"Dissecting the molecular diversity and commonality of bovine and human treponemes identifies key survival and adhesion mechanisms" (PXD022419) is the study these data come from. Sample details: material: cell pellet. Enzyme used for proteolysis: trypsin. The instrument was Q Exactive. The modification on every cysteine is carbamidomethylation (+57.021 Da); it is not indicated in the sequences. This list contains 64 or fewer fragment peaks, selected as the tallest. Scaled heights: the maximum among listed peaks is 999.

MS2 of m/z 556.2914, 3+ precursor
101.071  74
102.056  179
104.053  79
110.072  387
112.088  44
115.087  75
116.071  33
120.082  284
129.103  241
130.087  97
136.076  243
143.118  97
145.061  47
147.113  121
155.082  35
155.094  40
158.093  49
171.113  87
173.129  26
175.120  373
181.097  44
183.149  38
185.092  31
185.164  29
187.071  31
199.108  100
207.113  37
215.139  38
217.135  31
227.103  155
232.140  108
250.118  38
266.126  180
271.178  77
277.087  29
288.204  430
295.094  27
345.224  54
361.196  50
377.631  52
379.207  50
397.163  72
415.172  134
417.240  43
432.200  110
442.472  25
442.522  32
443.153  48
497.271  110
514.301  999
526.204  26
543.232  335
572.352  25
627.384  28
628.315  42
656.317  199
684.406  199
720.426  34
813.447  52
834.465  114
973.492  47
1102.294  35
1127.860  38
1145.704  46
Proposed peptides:
* NYHQLPTEGLPEIR (confidence 99%)
Chemical formula: C74H115N21O23
Theoretical neutral mass: 1665.8475 Da
Error: +2.9 ppm
Matched intensity: 68%
Bonds covered: 9 of 13
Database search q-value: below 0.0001
Order taken from the database: N1-H3, P6-T7, P11-E12
Explained peaks: {"175.120": "y1 +R", "288.204": "y2 +I", "514.301": "y4 +PE", "627.384": "y5 +L", "684.406": "y6 +G", "813.447": "y7 +E", "415.172": "b3 +NYH", "543.232": "b4 +Q", "656.317": "b5 +L", "158.093": "y1-NH3", "271.178": "y2-NH3", "497.271": "y4-NH3", "397.163": "b3-H2O", "526.204": "b4-NH3", "250.118": "a2", "143.118": "int. GL-CO", "171.113": "int. GL", "181.097": "int. PT-H2O", "187.071": "int. EG", "199.108": "int. PT", "227.103": "int. PE", "266.126": "int. HQ", "379.207": "int. HQL", "101.071": "imm. Q", "102.056": "imm. E", "110.072": "imm. H", "112.088": "imm. R-NH3", "136.076": "imm. Y"}